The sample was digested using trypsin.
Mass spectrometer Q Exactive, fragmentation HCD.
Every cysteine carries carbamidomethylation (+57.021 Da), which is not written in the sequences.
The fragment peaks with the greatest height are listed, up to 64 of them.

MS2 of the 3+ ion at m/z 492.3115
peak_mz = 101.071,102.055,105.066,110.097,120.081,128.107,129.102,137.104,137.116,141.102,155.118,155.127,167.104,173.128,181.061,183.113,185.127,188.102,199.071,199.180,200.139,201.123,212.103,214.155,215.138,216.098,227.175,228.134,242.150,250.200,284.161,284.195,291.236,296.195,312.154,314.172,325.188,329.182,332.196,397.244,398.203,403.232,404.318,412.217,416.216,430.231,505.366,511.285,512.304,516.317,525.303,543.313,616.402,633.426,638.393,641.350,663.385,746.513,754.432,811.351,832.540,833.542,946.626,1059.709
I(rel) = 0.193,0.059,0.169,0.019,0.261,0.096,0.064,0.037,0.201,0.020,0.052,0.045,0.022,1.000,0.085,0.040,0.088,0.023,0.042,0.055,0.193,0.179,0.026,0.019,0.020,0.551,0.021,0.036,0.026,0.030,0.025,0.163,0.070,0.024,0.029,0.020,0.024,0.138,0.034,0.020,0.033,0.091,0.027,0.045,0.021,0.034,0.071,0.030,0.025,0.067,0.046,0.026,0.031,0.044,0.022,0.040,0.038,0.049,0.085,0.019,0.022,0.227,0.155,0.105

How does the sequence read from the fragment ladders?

Since the precursor at m/z 492.3115 has charge 3+, its neutral mass is 1473.913 Da.

The y ions, taken from the C-terminus, build up from water plus a proton (19.018):
y1 155.127: +136.109 = K(+8.01)
y2 291.236: +136.109 = K(+8.01)
y3 404.318: +113.082 = L/I
y4 505.366: +101.048 = T
y5 633.426: +128.060 = Q
y6 746.513: +113.087 = L/I
y7 833.542: +87.029 = S
y8 946.626: +113.084 = L/I
y9 1059.709: +113.083 = L/I
Delta (MH+ - last y): 415.21 = residues not identified by this step

From the N-terminus, the b series, with one proton (1.007) as its origin:
b2 201.123: +200.116 = a mass that would fit L/I + S, or T + V
b4 416.216: +215.093 = a mass that would fit N + T, or Q + S

From these steps alone: [200.116 Da][215.093 Da]LLSLQTLK(+8.01)K(+8.01). Each L may be isoleucine.

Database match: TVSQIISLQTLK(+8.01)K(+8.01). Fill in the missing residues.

200.116 = TV (calculated 200.116)
215.093 = SQ (calculated 215.091)
Calculated mass 1473.910 Da; observed 1473.913 Da.

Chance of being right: 0.98
Peak assignments:
173.128 a2
833.542 y7
137.116 y1-H2O
101.071 Q immonium
201.123 b2
946.626 y8
329.182 int SQI
1059.709 y9
505.366 y4
291.236 y2
746.513 y6
155.127 y1
633.426 y5
183.113 b2-H2O
430.231 int SLQT
398.203 b4-H2O
616.402 y5-NH3
511.285 b5-H2O
404.318 y3
416.216 b4